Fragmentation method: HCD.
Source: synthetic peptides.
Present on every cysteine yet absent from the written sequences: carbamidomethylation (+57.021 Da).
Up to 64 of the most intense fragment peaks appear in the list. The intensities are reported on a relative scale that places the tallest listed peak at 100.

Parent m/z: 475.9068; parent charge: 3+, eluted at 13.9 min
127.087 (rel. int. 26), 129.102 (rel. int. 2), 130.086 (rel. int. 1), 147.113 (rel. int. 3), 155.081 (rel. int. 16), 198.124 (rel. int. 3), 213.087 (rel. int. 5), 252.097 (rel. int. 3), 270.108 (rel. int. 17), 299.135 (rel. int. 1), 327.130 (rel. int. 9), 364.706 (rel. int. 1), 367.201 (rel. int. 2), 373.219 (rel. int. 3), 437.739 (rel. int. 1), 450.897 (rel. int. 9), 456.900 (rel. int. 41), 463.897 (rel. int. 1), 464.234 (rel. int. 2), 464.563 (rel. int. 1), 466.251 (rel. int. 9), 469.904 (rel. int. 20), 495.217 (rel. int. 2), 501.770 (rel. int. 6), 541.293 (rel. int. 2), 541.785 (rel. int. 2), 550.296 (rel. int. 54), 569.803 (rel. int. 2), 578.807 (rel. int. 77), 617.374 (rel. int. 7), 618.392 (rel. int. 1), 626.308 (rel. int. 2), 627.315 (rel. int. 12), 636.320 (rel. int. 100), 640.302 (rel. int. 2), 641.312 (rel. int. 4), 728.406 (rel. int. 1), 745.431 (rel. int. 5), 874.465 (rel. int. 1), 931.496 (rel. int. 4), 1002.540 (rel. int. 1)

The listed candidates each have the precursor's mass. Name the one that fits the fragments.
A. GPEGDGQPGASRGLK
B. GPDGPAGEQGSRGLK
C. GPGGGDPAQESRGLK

B, i.e. GPDGPAGEQGSRGLK.

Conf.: 0.99
Peak assignments: 127.09 [a2] | 129.10 [y1-H2O] | 130.09 [y1-NH3] | 147.11 [y1] | 155.08 [b2] | 213.09 [PD internal] | 252.10 [b3-H2O] | 270.11 [b3] | 299.14 [a4] | 327.13 [b4] | 364.71 [y7-NH3^2] | 373.22 [y7^2] | 437.74 [y8^2] | 456.90 [y14^3] | 466.25 [y9^2] | 469.90 [precursor-H2O^3] | 495.22 [b6] | 501.77 [y10^2] | 541.29 [y11-H2O^2] | 541.79 [y11-NH3^2] | 550.30 [y11^2] | 569.80 [y12-H2O^2] | 578.81 [y12^2] | 617.37 [y6] | 627.32 [y13-H2O^2] | 636.32 [y13^2] | 640.30 [b14^2] | 728.41 [y7-NH3] | 745.43 [y7] | 874.47 [y8] | 931.50 [y9] | 1002.54 [y10]